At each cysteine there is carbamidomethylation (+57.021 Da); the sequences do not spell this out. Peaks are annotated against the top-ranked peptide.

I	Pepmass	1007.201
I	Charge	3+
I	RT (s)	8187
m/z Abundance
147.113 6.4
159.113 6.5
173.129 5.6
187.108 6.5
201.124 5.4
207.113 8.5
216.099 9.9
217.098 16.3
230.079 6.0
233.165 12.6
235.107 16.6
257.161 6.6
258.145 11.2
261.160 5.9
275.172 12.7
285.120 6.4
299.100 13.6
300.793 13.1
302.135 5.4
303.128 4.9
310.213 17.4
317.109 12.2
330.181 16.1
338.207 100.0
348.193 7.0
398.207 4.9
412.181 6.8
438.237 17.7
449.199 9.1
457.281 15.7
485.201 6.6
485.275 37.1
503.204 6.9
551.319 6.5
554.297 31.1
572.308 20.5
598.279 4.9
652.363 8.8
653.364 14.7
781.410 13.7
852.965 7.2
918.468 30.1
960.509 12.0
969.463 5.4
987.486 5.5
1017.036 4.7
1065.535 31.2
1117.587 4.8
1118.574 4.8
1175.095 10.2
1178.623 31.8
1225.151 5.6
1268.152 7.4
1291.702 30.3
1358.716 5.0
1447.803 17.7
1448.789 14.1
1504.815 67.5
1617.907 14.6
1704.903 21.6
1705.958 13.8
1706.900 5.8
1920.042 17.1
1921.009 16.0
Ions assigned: y1 at 147.113; y2 at 275.172; y3 at 438.237; y4 at 551.319; y5 at 652.363; y6 at 781.410; y7 at 918.468; y8 at 1065.535; y9 at 1178.623; y10 at 1291.702; y12 at 1447.803; y13 at 1504.815; y14 at 1617.907; y15 at 1704.903; y15²⁺ at 852.965; y17 at 1920.042; y17²⁺ at 960.509; y20²⁺ at 1117.587; y21²⁺ at 1175.095; y23²⁺ at 1268.152; b3 at 338.207; b4 at 485.275; b5 at 572.308; b9 at 987.486; y2-H2O at 257.161; y2-NH3 at 258.145; b2-H2O at 207.113; b5-H2O at 554.297; b6-H2O at 653.364; b9-H2O at 969.463; a3 at 310.213; a4 at 457.281; internal SV-CO at 159.113; internal SI-CO at 173.129; internal SV at 187.108; internal SI at 201.124; internal SQ at 216.099; internal FS-H2O at 217.098; internal DN at 230.079; internal LF-CO at 233.165; internal FS at 235.107; internal LF at 261.160; internal SQS-H2O at 285.120; internal DNS-H2O at 299.100; internal SVD at 302.135; internal SQS at 303.128; internal DNS at 317.109; internal LFS-H2O at 330.181; internal LFS at 348.193; internal FSVD at 449.199
Rank 1: (pyro)-ELLFSVDNSISQSIGGVILFHETLYQK
Confidence: medium
Runners-up: none found
Measured neutral mass: 3018.581 Da

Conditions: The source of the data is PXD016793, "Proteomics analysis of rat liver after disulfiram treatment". This sample is of Rattus norvegicus origin. Recorded for this sample: strain: Sprague-Dawley; material: liver; treatment: none (standard diet alone); dose: 0 mg/kg body weight; medium: standard diet; time: 12 weeks. Proteins were cut into peptides with trypsin. Instrument: Q Exactive; fragmentation: HCD.